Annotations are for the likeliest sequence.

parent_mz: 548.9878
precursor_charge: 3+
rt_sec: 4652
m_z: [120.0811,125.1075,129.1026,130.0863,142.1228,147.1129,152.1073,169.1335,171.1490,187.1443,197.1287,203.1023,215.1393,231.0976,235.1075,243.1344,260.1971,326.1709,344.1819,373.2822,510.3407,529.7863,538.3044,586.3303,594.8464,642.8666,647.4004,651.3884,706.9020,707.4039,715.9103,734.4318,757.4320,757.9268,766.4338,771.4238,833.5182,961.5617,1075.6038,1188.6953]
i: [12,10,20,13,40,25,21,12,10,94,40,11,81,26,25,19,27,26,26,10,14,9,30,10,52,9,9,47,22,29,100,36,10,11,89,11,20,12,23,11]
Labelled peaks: 147.1129 y(1), 260.1971 y(2), 373.2822 y(3), 187.1443 y(3) 2+, 510.3407 y(4), 647.4004 y(5), 734.4318 y(6), 961.5617 y(8), 1075.6038 y(9), 538.3044 y(9) 2+, 1188.6953 y(10), 594.8464 y(10) 2+, 651.3884 y(11) 2+, 715.9103 y(12) 2+, 766.4338 y(13) 2+, 215.1393 b(2), 344.1819 b(3), 129.1026 y(1)-H2O, 130.0863 y(1)-NH3, 529.7863 y(9)-NH3 2+, 586.3303 y(10)-NH3 2+, 706.9020 y(12)-H2O 2+, 707.4039 y(12)-NH3 2+, 757.4320 y(13)-H2O 2+, 757.9268 y(13)-NH3 2+, 197.1287 b(2)-H2O, 326.1709 b(3)-H2O, 203.1023 int. TE-CO, 231.0976 int. TE, 243.1344 int. EI
Putative IDs:
1. LTEILNQVSHHILK	secure, 99%
Monoisotopic mass: 1643.9359 Da; Bonds covered: 12 of 13; Protein: PCI domain-containing protein (WBGene00304257, A0A8R1Z714); Position in protein: 514-527; Stretches of unproven order: Q7-V8

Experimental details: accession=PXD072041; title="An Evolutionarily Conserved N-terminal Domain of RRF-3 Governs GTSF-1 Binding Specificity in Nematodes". Species listed for the study: Caenorhabditis briggsae and Pristionchus pacificus. Experimental condition: material: whole animals (gravid adults); genotype: wild type; treatment: IgG control (rabbit IgG); time: adult; extract: immunoprecipitation. Digest: trypsin. These are HCD spectra acquired on Q Exactive Plus.